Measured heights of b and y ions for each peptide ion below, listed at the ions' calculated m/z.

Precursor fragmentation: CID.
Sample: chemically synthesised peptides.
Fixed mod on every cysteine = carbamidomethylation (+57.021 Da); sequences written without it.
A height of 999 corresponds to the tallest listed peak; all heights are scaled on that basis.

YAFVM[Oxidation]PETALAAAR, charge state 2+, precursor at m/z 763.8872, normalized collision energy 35
	235.1077=10 b2
	317.1932=20 y3
	337.2032=50 y7^2+
	382.1761=110 b3
	388.2303=30 y4
	450.2509=10 y9^2+
	481.2445=80 b4
	501.3144=30 y5
	523.7686=80 y10^2+
	572.3515=40 y6
	573.3028=80 y11^2+
	628.2800=310 b5
	646.8370=330 y12^2+
	673.3992=40 y7
	682.3556=20 y13^2+
	725.3327=20 b6
	802.4418=10 y8
	899.4945=999 y9
	955.4230=10 b8
	1026.4601=20 b9
	1046.5299=350 y10
	1139.5442=30 b10
	1145.5983=90 y11
	1210.5813=20 b11
	1281.6184=20 b12
	1292.6667=10 y12
	1352.6555=10 b13

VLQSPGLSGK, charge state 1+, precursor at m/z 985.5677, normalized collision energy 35
	291.1663=30 y3
	404.2504=40 y4
	428.2504=20 b4
	461.2718=50 y5
	558.3246=999 y6
	582.3246=20 b6
	645.3566=450 y7
	695.4086=100 b7
	773.4152=80 y8
	782.4407=110 b8
	839.4622=50 b9
	886.4993=50 y9

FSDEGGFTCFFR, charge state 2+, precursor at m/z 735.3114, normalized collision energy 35
	235.1077=30 b2
	322.1874=240 y2
	350.1347=80 b3
	469.2558=250 y3
	479.1772=170 b4
	496.2263=20 y8^2+
	536.1987=50 b5
	560.7477=20 y9^2+
	593.2202=70 b6
	618.2611=190 y10^2+
	629.2864=440 y4
	661.7772=130 y11^2+
	730.3341=350 y5
	841.3363=120 b8
	877.4025=310 y6
	934.4240=470 y7
	991.4454=999 y8
	1001.3669=70 b9
	1120.4880=250 y9
	1148.4353=170 b10
	1235.5150=270 y10
	1295.5038=110 b11
	1322.5470=60 y11

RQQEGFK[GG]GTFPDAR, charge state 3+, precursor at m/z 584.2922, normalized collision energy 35
	175.1190=20 y1
	229.6215=40 y4^2+
	246.1561=969 y2
	271.6377=30 b4^2+
	285.1670=50 b2
	300.1484=80 b5^2+
	303.1557=10 y5^2+
	361.1830=30 y3
	373.6826=50 b6^2+
	413.2256=150 b3
	458.2358=539 y4
	494.7516=410 b7^2+
	503.2592=300 y8^2+
	523.2623=50 b8^2+
	542.2681=280 b4
	573.7861=80 b9^2+
	576.7935=50 y9^2+
	599.2896=140 b5
	605.3042=330 y5
	647.3204=260 b10^2+
	669.8255=20 y11^2+
	695.8467=20 b11^2+
	706.3519=190 y6
	733.8548=10 y12^2+
	746.3580=849 b6
	753.3602=649 b12^2+
	763.3734=999 y7
	788.8788=30 b13^2+
	988.4959=70 b7
	1005.5112=30 y8
	1045.5173=20 b8
	1146.5651=20 b9

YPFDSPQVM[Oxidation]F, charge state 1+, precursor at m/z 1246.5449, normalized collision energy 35
	408.1918=30 b3
	412.1901=90 y3
	523.2188=90 b4
	540.2487=40 y4
	610.2507=90 b5
	637.3014=999 y5
	707.3035=40 b6
	724.3334=270 y6
	835.3621=240 b7
	839.3604=20 y7
	934.4305=739 b8
	986.4288=70 y8
	1081.4659=460 b9
	1083.4816=120 y9